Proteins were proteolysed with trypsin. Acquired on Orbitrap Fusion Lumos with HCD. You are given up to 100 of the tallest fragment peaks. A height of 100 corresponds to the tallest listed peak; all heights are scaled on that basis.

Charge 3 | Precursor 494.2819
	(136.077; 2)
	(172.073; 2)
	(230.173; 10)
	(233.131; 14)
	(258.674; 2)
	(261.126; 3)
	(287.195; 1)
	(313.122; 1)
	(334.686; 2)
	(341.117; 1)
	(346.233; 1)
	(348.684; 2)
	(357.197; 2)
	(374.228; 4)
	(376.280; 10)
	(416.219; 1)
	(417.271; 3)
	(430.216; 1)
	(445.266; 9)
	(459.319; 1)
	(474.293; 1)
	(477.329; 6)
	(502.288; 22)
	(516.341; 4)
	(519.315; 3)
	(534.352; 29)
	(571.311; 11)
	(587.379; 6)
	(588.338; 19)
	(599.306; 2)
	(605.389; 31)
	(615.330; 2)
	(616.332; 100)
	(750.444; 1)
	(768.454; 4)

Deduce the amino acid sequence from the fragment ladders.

Taking the precursor at m/z 494.2819 with its charge of 3+, we get a neutral mass of 1479.824 Da.

From a start of water plus a proton (19.018), the y ions read from the C-terminal end:
y1 376.280: +357.262 = K(+229.16)
y2 477.329: +101.049 = T
y3 534.352: +57.023 = G
y4 605.389: +71.037 = A
y5 768.454: +163.065 = Y
Remainder from the last y ion to MH+: 712.38 = unidentified residues

b series, N-terminal residue first, counted from a proton (1.007):
b1 287.195: +286.188 = G with the terminal +229.16
b2 374.228: +87.033 = S
b3 445.266: +71.038 = A
b4 502.288: +57.022 = G
b5 616.332: +114.044 = N

Across the two ladders, b 616.332 to the complement of y 768.454: 97.05 = P

Peptide: (tmt)-GSAGNPYAGTK(tmt) | calculated mass: 1479.809 Da.

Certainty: almost certain
Peaks accounted for: {"376.280": "y1", "477.329": "y2", "534.352": "y3", "605.389": "y4", "768.454": "y5", "287.195": "b1", "374.228": "b2", "445.266": "b3", "502.288": "b4", "616.332": "b5", "459.319": "y2-H2O", "516.341": "y3-H2O", "258.674": "y3-H2O++", "587.379": "y4-H2O", "750.444": "y5-H2O", "599.306": "b5-NH3", "346.233": "a2", "417.271": "a3", "474.293": "a4", "588.338": "a5", "172.073": "internal-GN", "233.131": "internal-PY-CO", "261.126": "internal-PY", "136.077": "Y immonium", "230.173": "tag ion"}